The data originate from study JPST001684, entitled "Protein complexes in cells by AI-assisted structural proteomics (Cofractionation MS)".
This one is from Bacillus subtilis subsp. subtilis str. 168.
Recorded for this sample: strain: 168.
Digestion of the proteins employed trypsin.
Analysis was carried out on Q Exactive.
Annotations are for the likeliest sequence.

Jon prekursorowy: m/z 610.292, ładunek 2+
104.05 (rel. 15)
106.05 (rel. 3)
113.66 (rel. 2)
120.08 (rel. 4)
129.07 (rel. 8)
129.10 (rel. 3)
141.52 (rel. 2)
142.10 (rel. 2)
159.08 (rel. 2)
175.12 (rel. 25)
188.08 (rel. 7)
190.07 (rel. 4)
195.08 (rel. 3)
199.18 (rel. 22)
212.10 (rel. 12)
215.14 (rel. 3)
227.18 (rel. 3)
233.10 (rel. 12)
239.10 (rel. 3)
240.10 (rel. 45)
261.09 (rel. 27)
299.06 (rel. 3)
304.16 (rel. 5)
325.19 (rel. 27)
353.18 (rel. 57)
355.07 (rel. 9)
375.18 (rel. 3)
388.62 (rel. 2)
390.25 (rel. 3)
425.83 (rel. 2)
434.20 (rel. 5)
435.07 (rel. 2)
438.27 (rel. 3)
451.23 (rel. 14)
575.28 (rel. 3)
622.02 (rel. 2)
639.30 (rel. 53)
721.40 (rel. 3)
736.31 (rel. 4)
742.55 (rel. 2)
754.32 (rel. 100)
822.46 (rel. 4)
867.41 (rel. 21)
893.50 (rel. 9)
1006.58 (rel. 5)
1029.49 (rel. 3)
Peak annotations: 175.12 y1+ | 304.16 y2+ | 451.23 y3+ | 639.30 y5+ | 754.32 y6+ | 867.41 y7+ | 434.20 y7++ | 240.10 b2+ | 353.18 b3+ | 736.31 y6-H2O+ | 212.10 a2+ | 325.19 a3+ | 199.18 int(LI-CO) | 227.18 int(LI) | 104.05 immonium M | 120.08 immonium F
Ranking:
1. (pyro)-QQLIDGMFER (99%)
Chemical formula: C53H82N14O17S | Calculated mass: 1218.5703 Da | Explained intensity: 75% | Bond coverage: 7 of 9 | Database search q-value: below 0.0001 | From protein: Uncharacterized HTH-type transcriptional regulator YwhA (ywhA, P70993) | Measured neutral mass: 1218.569 Da